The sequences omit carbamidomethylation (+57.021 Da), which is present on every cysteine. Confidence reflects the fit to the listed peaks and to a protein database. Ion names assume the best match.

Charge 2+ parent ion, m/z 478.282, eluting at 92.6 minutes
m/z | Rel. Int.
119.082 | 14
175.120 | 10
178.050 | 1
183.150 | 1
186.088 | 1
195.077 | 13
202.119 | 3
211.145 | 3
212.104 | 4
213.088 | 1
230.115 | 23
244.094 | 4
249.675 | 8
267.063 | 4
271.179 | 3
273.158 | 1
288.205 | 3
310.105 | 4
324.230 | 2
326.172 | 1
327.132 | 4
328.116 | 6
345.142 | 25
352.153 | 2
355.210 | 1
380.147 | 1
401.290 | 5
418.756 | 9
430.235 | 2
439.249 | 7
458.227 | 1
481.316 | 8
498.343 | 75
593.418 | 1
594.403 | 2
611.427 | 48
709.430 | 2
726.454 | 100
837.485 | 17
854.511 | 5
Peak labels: y1 = 175.12 | y2 = 288.21 | y3 = 401.29 | y4 = 498.34 | y4++ = 249.68 | y5 = 611.43 | y6 = 726.45 | y7 = 854.51 | b2 = 230.12 | b3 = 345.14 | b4 = 458.23 | y2-NH3 = 271.18 | y4-NH3 = 481.32 | y5-NH3 = 594.40 | y6-NH3 = 709.43 | y7-NH3 = 837.49 | y7-H2O++ = 418.76 | b2-H2O = 212.10 | b2-NH3 = 213.09 | b3-H2O = 327.13 | b3-NH3 = 328.12 | a2 = 202.12 | int. LP-CO = 183.15 | int. LP = 211.15 | int. QD = 244.09 | int. LPL = 324.23 | int. DLP = 326.17
Best match: TQDLPLIR
Posterior probability: 90%
Modifications: none; Intensity explained: 88%; Measured neutral mass: 954.549 Da; Order taken from the database: none

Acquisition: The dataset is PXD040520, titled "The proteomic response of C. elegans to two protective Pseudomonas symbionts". Sample species: Caenorhabditis elegans. The sample: material: whole body; genotype: wild type; treatment: Pseudomonas lurida MYb11; time: 12 h post L4 (young adult); medium: peptone-free medium plates. Enzyme used for proteolysis: trypsin. These are HCD spectra acquired on Orbitrap Fusion Lumos.